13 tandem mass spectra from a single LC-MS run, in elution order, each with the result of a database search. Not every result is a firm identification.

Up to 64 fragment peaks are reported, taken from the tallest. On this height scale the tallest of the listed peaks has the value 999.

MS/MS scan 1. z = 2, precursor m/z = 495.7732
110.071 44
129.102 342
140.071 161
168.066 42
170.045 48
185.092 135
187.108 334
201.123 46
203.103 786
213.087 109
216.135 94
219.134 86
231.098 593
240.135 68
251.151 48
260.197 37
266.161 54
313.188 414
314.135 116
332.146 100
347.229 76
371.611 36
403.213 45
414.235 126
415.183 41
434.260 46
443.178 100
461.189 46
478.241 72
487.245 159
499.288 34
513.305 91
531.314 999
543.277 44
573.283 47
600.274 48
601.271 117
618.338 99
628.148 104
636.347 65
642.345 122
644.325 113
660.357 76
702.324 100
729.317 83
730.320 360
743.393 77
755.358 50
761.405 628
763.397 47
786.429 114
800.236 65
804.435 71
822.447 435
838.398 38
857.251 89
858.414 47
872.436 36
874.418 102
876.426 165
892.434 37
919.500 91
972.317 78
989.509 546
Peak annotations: none
Candidate peptides: no reliable match
Precursor neutral mass: 989.532 Da
A peptide near this m/z would explain some peaks: TETEPSKTV (2+), giving 219.134 = y_2; 231.098 = b_2; 332.146 = b_3; 347.229 = y_3; 434.260 = y_4; 461.189 = b_4; 531.314 = y_5; 660.357 = y_6; 761.405 = y_7; 874.418 = b_8

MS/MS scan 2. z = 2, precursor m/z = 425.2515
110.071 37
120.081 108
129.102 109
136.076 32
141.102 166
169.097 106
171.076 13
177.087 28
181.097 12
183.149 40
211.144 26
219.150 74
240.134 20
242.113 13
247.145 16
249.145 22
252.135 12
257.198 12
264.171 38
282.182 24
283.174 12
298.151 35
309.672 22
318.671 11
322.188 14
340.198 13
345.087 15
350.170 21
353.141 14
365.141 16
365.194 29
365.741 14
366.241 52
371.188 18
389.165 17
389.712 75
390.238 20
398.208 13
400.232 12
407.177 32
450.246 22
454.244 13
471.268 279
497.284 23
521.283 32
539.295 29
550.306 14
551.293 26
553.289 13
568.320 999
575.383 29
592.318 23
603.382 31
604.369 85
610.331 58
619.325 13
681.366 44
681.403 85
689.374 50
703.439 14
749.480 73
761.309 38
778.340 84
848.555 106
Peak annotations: 141.102 = a_2; 169.097 = b_2; 183.149 = PL-CO internal; 211.144 = PL internal; 252.135 = PPG internal; 264.171 = b_3-H2O; 282.182 = b_3; 454.244 = y_5-NH3; 471.268 = y_5; 551.293 = y_6-NH3; 568.320 = y_6; 681.403 = y_7
Candidate peptides:
1) APLPPGARA - 80%
Precursor neutral mass: 848.488 Da

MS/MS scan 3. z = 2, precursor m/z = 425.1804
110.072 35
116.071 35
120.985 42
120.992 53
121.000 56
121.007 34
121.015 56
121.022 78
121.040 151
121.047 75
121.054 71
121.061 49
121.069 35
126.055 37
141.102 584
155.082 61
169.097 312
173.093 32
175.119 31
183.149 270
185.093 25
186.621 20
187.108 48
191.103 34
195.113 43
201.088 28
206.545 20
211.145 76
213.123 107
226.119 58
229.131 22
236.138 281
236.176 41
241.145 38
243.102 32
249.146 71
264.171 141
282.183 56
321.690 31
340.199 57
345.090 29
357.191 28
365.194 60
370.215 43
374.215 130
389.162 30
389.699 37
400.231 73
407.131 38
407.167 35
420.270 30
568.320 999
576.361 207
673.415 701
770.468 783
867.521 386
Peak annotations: none
Candidate peptides: no confident match
Precursor neutral mass: 848.346 Da

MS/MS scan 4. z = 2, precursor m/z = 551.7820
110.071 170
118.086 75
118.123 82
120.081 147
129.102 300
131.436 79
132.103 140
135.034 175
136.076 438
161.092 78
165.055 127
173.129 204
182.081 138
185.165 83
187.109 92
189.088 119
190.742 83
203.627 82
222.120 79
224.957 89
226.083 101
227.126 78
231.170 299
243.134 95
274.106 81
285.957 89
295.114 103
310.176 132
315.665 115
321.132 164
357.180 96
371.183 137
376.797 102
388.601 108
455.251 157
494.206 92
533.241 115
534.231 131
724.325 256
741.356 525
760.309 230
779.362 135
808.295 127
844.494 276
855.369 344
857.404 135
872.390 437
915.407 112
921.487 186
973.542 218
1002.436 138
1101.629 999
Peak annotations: 118.086 = y_1; 231.170 = y_2; 243.134 = b_2; 357.180 = b_3; 724.325 = b_6-NH3; 741.356 = b_6; 855.369 = b_7-NH3; 872.390 = b_7
Candidate peptides:
1) IENQQQMLV - 90%
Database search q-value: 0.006 | Precursor neutral mass: 1101.549 Da

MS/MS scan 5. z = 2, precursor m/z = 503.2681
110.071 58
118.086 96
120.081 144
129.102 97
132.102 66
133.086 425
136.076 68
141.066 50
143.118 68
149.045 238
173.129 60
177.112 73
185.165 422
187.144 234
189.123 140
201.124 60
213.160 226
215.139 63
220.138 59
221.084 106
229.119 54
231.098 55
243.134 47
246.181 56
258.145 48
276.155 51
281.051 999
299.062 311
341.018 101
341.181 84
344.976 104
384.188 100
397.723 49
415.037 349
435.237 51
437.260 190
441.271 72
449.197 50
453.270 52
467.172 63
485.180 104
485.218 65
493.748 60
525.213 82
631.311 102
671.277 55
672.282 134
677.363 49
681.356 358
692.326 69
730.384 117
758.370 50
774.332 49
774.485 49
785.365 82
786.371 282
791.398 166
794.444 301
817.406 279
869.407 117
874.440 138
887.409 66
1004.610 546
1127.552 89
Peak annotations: 132.102 = y_1; 189.123 = y_2; 258.145 = b_2; 276.155 = y_3; 631.311 = b_5; 730.384 = b_6; 817.406 = b_7; 874.440 = b_8
Candidate peptides:
1) KEMLEVSGI - 80%
Precursor neutral mass: 1004.522 Da

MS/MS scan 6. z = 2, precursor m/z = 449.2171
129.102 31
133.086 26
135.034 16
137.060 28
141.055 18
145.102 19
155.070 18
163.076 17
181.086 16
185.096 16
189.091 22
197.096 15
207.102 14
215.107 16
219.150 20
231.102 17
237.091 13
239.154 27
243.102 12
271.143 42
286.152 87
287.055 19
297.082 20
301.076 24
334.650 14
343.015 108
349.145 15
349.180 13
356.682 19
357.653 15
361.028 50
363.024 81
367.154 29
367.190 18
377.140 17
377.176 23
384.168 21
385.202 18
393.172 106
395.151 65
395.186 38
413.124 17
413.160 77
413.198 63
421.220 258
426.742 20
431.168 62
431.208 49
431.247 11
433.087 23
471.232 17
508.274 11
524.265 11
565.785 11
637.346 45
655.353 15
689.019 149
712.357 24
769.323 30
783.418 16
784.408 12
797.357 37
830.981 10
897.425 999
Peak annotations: none
Candidate peptides: none found
Precursor neutral mass: 896.420 Da

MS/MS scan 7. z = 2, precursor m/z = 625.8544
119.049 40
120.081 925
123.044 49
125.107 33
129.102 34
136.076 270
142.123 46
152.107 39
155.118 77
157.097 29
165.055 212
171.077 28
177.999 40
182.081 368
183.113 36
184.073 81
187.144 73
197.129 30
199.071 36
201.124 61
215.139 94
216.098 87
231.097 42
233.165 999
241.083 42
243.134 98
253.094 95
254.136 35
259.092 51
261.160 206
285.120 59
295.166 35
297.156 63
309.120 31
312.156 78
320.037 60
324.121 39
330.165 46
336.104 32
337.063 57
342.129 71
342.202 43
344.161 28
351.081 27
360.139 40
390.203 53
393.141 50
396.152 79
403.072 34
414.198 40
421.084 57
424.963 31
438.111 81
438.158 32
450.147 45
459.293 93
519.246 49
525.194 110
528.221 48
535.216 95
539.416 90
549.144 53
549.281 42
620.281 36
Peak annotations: none
Candidate peptides: no reliable match
Precursor neutral mass: 1249.694 Da

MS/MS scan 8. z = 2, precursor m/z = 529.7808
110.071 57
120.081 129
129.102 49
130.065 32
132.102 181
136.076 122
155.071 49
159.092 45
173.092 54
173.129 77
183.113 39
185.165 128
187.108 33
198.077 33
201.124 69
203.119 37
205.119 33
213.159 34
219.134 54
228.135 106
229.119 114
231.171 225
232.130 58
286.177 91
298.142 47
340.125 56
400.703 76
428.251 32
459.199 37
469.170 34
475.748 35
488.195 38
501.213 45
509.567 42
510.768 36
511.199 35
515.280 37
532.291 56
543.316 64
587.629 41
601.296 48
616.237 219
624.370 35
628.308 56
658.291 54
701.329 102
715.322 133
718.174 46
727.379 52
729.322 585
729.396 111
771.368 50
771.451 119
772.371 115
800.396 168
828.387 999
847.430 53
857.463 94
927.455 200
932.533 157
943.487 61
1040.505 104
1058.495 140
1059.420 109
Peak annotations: 110.071 = immonium H; 120.081 = immonium F; 132.102 = y_1; 201.124 = DI-CO internal; 213.159 = y_2-H2O; 229.119 = DI internal; 231.171 = y_2; 340.125 = HSD internal; 469.170 = EHSD internal; 501.213 = b_4; 616.237 = b_5; 701.329 = a_6; 729.322 = b_6; 800.396 = a_7; 828.387 = b_7; 927.455 = b_8
Candidate peptides:
1) FEHSDIVVI - 90%
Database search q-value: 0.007 | Precursor neutral mass: 1057.547 Da

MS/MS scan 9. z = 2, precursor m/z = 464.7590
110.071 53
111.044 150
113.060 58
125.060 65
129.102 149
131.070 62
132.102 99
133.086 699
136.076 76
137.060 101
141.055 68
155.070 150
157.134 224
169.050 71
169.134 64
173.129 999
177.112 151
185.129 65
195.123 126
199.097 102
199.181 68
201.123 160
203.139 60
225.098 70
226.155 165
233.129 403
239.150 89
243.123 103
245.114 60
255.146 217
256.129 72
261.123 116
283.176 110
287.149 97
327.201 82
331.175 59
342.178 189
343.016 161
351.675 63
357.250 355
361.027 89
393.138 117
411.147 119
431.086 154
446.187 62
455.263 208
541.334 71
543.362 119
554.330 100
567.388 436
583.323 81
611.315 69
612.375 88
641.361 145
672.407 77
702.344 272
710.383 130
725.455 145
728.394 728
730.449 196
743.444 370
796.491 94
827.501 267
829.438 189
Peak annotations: 110.071 = immonium H; 173.129 = a_2; 201.123 = b_2; 255.146 = y_2; 342.178 = y_3; 455.263 = y_4; 554.330 = y_5; 641.361 = y_6; 710.383 = y_7-H2O; 728.394 = y_7
Candidate peptides:
1) SLSSVLSHV - 99%
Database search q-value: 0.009 | Precursor neutral mass: 927.503 Da

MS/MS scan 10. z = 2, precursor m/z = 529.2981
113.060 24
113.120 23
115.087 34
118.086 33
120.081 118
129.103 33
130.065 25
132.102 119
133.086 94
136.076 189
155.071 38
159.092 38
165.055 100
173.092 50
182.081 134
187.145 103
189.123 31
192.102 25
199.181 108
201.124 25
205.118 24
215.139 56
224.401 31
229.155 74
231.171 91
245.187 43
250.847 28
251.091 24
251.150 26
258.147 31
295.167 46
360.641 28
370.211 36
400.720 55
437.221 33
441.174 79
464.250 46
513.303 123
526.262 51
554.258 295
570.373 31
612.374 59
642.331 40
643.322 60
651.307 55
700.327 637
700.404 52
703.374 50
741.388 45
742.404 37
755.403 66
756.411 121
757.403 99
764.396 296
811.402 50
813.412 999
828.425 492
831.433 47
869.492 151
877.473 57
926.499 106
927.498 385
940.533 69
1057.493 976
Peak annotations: none
Candidate peptides: unknown
Precursor neutral mass: 1056.582 Da

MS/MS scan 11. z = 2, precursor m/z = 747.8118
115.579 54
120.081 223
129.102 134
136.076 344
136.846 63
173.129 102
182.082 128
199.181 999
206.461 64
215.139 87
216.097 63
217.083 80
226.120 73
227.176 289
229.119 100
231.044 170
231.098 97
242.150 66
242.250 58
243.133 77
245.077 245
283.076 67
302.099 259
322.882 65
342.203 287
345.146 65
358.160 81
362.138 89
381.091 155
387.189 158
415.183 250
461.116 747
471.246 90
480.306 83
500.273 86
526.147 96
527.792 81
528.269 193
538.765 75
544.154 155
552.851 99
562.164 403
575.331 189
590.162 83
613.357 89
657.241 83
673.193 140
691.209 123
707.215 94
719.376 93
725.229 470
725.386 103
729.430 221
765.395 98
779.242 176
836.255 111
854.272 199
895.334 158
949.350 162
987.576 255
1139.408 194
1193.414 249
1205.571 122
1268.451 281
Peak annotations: none
Candidate peptides: unknown
Precursor neutral mass: 1493.609 Da

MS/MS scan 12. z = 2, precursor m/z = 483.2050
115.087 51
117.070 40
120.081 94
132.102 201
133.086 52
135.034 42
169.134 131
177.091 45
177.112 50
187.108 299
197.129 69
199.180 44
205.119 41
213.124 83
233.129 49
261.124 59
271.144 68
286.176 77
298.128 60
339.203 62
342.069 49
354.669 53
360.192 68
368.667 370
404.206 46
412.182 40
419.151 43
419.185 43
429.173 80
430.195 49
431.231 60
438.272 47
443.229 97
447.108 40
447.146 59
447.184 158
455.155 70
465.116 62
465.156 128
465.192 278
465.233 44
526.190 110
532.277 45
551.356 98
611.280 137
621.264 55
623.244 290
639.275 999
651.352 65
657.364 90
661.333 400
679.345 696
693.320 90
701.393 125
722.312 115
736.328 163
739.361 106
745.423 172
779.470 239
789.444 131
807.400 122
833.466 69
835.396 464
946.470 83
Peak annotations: none
Candidate peptides: no peptide assigned
Precursor neutral mass: 964.395 Da

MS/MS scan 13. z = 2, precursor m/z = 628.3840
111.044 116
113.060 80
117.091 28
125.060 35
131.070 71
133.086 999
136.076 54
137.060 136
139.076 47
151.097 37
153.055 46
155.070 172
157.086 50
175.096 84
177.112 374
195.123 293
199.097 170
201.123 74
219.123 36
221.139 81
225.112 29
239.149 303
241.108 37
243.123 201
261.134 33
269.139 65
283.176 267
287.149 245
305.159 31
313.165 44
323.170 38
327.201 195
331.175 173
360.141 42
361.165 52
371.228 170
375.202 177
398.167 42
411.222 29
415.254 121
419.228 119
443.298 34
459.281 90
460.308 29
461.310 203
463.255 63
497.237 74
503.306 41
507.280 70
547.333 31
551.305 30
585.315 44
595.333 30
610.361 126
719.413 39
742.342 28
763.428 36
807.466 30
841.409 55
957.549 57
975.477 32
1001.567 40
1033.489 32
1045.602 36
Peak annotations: none
Candidate peptides: not identified
Precursor neutral mass: 1254.753 Da

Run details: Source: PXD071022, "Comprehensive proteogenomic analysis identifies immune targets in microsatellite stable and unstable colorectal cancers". Sample organism: Homo sapiens. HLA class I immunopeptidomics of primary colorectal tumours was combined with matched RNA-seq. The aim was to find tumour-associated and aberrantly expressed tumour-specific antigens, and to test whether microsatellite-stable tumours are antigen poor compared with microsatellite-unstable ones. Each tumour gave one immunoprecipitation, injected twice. Conditions of this sample: material: primary tumor tissue (large intestine); clinical group: mucinous adenocarcinoma; extract: HLA class I peptides (W6/32 immunoprecipitation). Protease treatment was omitted before the peptides were measured. Run on Orbitrap Ascend.